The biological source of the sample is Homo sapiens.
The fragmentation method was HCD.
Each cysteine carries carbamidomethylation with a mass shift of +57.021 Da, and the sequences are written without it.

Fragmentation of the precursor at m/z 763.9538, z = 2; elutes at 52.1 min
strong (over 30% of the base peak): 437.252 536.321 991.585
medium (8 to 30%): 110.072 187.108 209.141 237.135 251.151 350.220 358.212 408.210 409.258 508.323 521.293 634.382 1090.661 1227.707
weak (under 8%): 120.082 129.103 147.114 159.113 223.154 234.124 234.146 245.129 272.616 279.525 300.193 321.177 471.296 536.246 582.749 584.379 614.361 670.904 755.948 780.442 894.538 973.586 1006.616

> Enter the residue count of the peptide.
Number of residues: 14.

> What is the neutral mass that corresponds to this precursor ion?
The expression (m/z − 1.00728) × 2 evaluates to 1525.893 Da.

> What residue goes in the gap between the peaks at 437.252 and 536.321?
The step is 99.069; valine (V) has residue mass 99.068 and matches it.

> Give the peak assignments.
991.585 y9, 437.252 b4, 536.321 b5, 110.072 immonium H, 1090.661 y10, 237.135 internal HV, 409.258 a4, 209.141 internal HV-CO, 1227.707 y11, 408.210 y4, 350.220 internal VIH, 508.323 a5, 251.151 internal IH, 358.212 internal PFI, 187.108 b2, 634.382 y6, 521.293 y5, 471.296 internal PFII, 614.361 y11++, 321.177 y3, 1006.616 b9, 159.113 a2, 245.129 internal PF, 129.103 y1-H2O, 894.538 y8, 584.379 internal PFIII, 780.442 b7, 147.114 y1, 300.193 b3, 670.904 y12++, 234.146 y2, 223.154 internal IH-CO, 120.082 immonium F

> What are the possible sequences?
SVIHVPFIIISSSK
Match probability: 99%
Runners-up: nothing close

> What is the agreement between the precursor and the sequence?
The calculated m/z equals 763.9507; accordingly, the error equals +4.1 ppm.